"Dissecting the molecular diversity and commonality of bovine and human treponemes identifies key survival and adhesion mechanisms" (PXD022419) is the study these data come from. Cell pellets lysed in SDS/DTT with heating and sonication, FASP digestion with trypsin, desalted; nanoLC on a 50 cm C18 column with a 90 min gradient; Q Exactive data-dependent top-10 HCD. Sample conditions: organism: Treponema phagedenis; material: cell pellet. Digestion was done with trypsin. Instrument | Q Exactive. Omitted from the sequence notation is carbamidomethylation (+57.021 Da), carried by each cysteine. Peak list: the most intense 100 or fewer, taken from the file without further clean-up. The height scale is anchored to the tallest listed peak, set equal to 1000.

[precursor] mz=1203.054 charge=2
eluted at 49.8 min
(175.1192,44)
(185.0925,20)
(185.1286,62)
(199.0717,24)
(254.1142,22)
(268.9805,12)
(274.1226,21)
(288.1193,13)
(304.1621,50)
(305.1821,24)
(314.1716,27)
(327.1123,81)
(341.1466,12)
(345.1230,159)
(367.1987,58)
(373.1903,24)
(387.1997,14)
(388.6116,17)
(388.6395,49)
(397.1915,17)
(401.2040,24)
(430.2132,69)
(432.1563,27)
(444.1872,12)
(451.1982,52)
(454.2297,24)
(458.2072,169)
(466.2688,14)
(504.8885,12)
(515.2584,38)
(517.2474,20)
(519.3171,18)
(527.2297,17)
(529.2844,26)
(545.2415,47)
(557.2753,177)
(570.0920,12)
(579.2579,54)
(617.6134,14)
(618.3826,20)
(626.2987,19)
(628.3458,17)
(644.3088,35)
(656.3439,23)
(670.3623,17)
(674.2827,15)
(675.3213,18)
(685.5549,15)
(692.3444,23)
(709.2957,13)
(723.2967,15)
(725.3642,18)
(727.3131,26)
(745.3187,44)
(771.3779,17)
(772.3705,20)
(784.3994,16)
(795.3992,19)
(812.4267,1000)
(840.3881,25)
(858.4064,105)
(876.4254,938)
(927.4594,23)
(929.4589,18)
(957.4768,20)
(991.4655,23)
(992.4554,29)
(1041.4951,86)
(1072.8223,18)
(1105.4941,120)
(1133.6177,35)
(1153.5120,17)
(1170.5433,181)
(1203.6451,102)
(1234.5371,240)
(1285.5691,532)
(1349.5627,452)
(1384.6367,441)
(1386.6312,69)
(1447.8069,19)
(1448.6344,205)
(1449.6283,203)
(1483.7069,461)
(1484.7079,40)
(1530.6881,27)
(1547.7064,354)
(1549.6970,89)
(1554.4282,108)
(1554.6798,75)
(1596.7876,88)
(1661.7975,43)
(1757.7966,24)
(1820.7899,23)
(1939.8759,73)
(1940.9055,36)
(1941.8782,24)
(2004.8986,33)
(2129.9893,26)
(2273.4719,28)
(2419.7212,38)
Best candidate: LAESPSCIVVDENDPSLQM(ox)ER
Assignment confidence: very high
Close rivals: none close
Calculated mass: 2404.0886 Da | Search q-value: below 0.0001 | Neutral mass: 2404.093 Da | Order taken from the database: L1-A2, P5-C7, N13-D14, P15-S16
Ions assigned: 175.1192 y1, 185.1286 b2, 288.1193 internal AES, 304.1621 y2, 314.1716 b3, 327.1123 internal PSC-H2O, 345.1230 internal PSC, 373.1903 internal CIV, 387.1997 y3-CH4SO, 401.2040 b4, 432.1563 internal SPSC, 451.1982 y3, 458.2072 internal PSCI, 515.2584 y4-CH4SO, 557.2753 internal PSCIV, 579.2579 y4, 628.3458 y5-CH4SO, 656.3439 internal PSCIVV, 675.3213 y5-NH3, 692.3444 y5, 727.3131 b7-H2O, 745.3187 b7, 812.4267 y7-CH4SO, 840.3881 b8-H2O, 858.4064 b8, 876.4254 y7, 927.4594 y8-CH4SO, 957.4768 b9, 1041.4951 y9-CH4SO, 1105.4941 y9, 1170.5433 y10-CH4SO, 1234.5371 y10, 1285.5691 y11-CH4SO, 1349.5627 y11, 1384.6367 y12-CH4SO, 1448.6344 y12, 1449.6283 y12 isotope, 1483.7069 y13-CH4SO, 1484.7079 y13-CH4SO isotope, 1530.6881 y13-NH3, 1547.7064 y13, 1596.7876 y14-CH4SO, 1940.9055 y17-CH4SO, 2004.8986 y17